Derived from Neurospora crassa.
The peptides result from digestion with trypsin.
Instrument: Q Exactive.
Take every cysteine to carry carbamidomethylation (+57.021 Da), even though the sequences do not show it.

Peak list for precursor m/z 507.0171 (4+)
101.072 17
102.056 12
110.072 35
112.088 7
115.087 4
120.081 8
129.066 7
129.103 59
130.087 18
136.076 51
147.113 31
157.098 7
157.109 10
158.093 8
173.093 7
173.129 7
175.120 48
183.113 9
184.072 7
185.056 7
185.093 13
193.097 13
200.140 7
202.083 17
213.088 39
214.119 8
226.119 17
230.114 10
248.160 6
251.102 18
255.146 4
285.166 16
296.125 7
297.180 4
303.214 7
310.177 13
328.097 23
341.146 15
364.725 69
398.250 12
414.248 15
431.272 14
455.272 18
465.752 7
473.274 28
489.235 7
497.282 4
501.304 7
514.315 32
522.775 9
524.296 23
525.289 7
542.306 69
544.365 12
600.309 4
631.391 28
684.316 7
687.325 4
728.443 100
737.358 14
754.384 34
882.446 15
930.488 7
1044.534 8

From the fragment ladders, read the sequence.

The 4+ precursor ion, m/z 507.0171, has neutral mass 2024.039 Da.

We read the y series from the C-terminus, starting from water plus a proton (19.018):
y1 175.120: +156.102 = R
y2 303.214: +128.094 = K
y3 431.272: +128.058 = Q
y4 544.365: +113.093 = L/I
y5 631.391: +87.026 = S
y6 728.443: +97.052 = P
y8 930.488: +202.045 = a gap that may be D + S (this step gives no order)
y9 1044.534: +114.046 = N
The whole peptide (MH+) lies 980.51 above the last y ion, matching residues not identified by this step

Stepping through the b ions from the N-terminus, beginning from a proton (1.007):
b2 285.166: +284.159 = a gap that may be Q + R (this step gives no order)
b3 398.250: +113.084 = L/I
b4 455.272: +57.022 = G
b5 542.306: +87.034 = S
b7 754.384: +212.078 = a gap that may be D + P (this step gives no order)
b8 882.446: +128.062 = Q

b 882.446 plus y 1044.534 differs from the neutral mass plus two protons by 99.07 = V

These singly charged ions give only part of the sequence: <gap 284.159>LGS<gap 212.078>QVN<gap 202.045>PSLQKR. L stands for leucine or isoleucine, which have the same mass.

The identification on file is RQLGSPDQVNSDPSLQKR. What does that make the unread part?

RQ accounts for the 284.159 gap (calc. 284.160).
PD accounts for the 212.078 gap (calc. 212.080).
SD accounts for the 202.045 gap (calc. 202.059).
Calculated mass 2024.040 Da; observed 2024.039 Da.

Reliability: 0.99
Annotated peaks: 175.120 (y1); 303.214 (y2); 431.272 (y3); 544.365 (y4); 631.391 (y5); 728.443 (y6); 364.725 (y6++); 930.488 (y8); 465.752 (y8++); 1044.534 (y9); 522.775 (y9++); 285.166 (b2); 398.250 (b3); 455.272 (b4); 542.306 (b5); 754.384 (b7); 882.446 (b8); 157.109 (y1-H2O); 158.093 (y1-NH3); 414.248 (y3-NH3); 524.296 (b5-H2O); 737.358 (b7-NH3); 157.098 (SP-CO internal); 184.072 (NS-H2O internal); 185.093 (SP internal); 202.083 (NS internal); 213.088 (PD internal); 214.119 (VN internal); 341.146 (PDQ internal); 101.072 (immonium Q); 112.088 (immonium R-NH3)